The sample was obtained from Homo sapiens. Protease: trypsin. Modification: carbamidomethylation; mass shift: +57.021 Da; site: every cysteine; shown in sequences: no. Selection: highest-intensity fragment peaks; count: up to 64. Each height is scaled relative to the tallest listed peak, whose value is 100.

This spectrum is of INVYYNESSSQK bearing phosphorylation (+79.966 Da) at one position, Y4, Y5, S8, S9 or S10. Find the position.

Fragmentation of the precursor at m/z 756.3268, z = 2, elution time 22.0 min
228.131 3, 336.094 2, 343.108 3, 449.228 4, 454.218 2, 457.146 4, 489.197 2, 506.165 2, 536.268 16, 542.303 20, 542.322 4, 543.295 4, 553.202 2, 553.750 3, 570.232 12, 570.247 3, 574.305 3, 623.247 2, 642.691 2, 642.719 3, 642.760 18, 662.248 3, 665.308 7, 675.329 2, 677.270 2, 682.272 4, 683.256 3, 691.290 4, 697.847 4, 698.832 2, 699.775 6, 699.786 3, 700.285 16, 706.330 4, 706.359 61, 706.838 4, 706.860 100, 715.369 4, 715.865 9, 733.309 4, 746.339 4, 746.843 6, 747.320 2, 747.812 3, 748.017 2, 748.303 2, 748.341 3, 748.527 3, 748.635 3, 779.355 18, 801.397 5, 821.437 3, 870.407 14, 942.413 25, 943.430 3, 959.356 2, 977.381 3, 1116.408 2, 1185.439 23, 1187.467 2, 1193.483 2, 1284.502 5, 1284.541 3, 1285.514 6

Ion evidence (b4 at 570.232 and y8 at 942.413) fits Y4, not Y5. The observation of y5 at 536.268, y7 at 779.355 and y8 at 942.413 is consistent with Y4 and inconsistent with S8. A fit to y5 at 536.268, y7 at 779.355 and y8 at 942.413 is obtained with Y4 and not with S9. The modification is located at Y4, i.e. INVY[Phospho]YNESSSQK.

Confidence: very strong, 99%
Peaks accounted for: 228.131 is b2; 449.228 is y4; 457.146 is int NVY[Phospho]; 506.165 is int VY[Phospho]Y; 536.268 is y5; 553.202 is b4-17; 570.232 is b4; 642.760 is y10^2; 665.308 is y6; 699.786 is y11^2; 733.309 is b5; 747.320 is precursor-18^2; 747.812 is precursor-17^2; 779.355 is y7; 942.413 is y8; 959.356 is b7-17; 1185.439 is y9; 1284.502 is y10; 1285.514 is y10 iso1